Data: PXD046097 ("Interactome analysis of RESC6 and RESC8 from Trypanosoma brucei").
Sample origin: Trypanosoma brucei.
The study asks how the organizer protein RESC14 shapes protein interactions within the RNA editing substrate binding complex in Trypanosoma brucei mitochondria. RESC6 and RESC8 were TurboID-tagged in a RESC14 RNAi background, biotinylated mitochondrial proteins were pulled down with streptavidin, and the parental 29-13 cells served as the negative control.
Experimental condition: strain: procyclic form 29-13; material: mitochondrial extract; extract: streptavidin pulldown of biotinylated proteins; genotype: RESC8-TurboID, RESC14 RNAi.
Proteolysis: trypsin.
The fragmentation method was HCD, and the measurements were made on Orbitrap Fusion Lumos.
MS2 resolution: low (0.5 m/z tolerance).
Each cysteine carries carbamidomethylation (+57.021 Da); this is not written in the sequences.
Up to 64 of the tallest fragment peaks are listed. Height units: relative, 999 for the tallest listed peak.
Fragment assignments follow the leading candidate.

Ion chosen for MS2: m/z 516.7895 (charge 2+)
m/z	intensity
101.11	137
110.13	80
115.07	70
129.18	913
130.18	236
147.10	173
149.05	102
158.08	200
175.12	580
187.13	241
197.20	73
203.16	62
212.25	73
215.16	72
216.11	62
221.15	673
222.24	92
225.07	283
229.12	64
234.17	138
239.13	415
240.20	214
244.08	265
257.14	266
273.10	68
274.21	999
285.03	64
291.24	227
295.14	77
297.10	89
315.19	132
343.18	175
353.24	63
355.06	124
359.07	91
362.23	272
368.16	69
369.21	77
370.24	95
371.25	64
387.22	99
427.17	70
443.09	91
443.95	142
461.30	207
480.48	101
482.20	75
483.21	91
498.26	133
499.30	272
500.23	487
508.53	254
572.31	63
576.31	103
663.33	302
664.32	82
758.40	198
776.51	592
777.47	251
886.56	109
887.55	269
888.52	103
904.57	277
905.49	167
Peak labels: 147.10 = y1 +K, 234.17 = y2 +S, 291.24 = y3 +G, 362.23 = y4 +A, 461.30 = y5 +V, 576.31 = y6 +D, 663.33 = y7 +S, 776.51 = y8 +L, 904.57 = y9 +Q, 257.14 = b2 +KQ, 370.24 = b3 +L, 572.31 = b5 +SD, 886.56 = b9, 129.18 = y1-H2O, 273.10 = y3-H2O, 274.21 = y3-NH3, 758.40 = y8-H2O, 239.13 = b2-H2O, 353.24 = b3-NH3, 101.11 = a1, 229.12 = a2, 443.95 = b9^2 or y9-H2O^2, 664.32 = y7 iso1, 777.47 = y8 iso1, 905.49 = y9 iso1
Shortlist:
  KQLSDVAGSK, firm, 99%
Modified residues: none | Elemental formula: C43H77N13O16 | Calculated mass: 1031.5611 Da | Error: +3.2 ppm | Cleavages seen: 9 of 9 | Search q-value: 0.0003 | Measured neutral mass: 1031.564 Da | Order not shown by the fragments: none